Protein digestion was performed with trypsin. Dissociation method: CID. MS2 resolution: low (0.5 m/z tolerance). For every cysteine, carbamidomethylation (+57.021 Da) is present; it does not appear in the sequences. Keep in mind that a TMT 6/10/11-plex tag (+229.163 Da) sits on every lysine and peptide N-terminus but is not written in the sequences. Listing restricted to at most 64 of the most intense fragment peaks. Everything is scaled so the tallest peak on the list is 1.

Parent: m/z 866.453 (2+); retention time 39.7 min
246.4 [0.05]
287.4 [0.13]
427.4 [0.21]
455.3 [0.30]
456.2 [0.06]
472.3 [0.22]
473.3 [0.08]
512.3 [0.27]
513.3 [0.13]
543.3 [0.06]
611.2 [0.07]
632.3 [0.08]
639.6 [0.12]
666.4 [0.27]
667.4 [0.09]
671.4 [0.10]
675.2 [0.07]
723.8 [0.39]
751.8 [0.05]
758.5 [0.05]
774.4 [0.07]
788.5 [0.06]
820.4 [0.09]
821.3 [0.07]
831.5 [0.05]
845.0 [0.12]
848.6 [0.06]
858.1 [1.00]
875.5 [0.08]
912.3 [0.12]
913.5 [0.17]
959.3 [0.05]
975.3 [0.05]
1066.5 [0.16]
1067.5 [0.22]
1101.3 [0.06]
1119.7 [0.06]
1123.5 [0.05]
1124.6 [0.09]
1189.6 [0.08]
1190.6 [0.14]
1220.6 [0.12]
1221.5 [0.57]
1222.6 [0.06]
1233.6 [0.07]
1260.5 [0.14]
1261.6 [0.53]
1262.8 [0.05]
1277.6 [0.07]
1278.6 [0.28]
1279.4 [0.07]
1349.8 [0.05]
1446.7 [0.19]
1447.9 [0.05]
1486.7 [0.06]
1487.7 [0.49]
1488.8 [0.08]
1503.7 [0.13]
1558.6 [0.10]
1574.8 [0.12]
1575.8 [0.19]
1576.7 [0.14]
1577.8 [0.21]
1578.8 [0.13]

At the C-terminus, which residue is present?
Arginine, R.

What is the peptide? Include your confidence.
  GPAGPGPGPGSGAAPEAR - 99%

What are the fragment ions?
287.4	b1
427.4	a3
455.3	b3
456.2	b3 13C
472.3	y4
473.3	y4 13C
512.3	b4
543.3	y5
639.6	y15++
666.4	b6
667.4	b6 13C
671.4	y7
723.8	y17++
758.5	y8
820.4	b8
912.3	y10
1066.5	y12
1123.5	y13
1189.6	b13
1220.6	y14
1260.5	y15-NH3 or b14
1277.6	y15
1486.7	b16

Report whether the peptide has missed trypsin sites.
No missed sites.

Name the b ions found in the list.
b1, b3, b4, b6, b8, b13 and b16.

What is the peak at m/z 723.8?
It is y17++ at m/z 723.8: the last 17 residues (PAGPGPGPGSGAAPEAR), charge 2+.